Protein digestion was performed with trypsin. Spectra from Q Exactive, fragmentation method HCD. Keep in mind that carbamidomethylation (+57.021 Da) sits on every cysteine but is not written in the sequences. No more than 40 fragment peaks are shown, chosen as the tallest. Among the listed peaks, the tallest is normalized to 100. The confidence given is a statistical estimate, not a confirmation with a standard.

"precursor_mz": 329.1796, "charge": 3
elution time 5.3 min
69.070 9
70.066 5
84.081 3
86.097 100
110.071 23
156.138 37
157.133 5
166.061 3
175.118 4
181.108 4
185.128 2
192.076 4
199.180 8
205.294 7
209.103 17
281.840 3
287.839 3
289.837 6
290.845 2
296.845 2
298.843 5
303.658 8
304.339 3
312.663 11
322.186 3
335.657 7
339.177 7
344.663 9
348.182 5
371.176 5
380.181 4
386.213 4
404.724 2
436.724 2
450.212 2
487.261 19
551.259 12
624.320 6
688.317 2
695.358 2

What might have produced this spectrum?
{"IIAHTQM[Oxidation]R": 0.99}

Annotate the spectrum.
175.118 [y1+], 450.212 [y3+], 551.259 [y4+], 688.317 [y5+], 344.663 [y5++], 380.181 [y6++], 436.724 [y7++], 386.213 [y3-CH4SO+], 487.261 [y4-CH4SO+], 624.320 [y5-CH4SO+], 312.663 [y5-CH4SO++], 335.657 [y5-H2O++], 695.358 [y6-CH4SO+], 348.182 [y6-CH4SO++], 371.176 [y6-H2O++], 404.724 [y7-CH4SO++], 199.180 [a2+], 157.133 [internal IA-CO], 181.108 [internal AH-CO], 185.128 [internal IA], 209.103 [internal AH], 322.186 [internal IAH], 86.097 [Imm-L/I], 110.071 [Imm-H]

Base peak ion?
The signal at m/z 86.097 corresponds to Imm-L/I, namely the immonium ion of leucine or isoleucine.

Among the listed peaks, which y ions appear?
y1, y3, y4, y5, y6 and y7.

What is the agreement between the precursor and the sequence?
The m/z should be 329.1798 in theory, so the error is -0.5 ppm.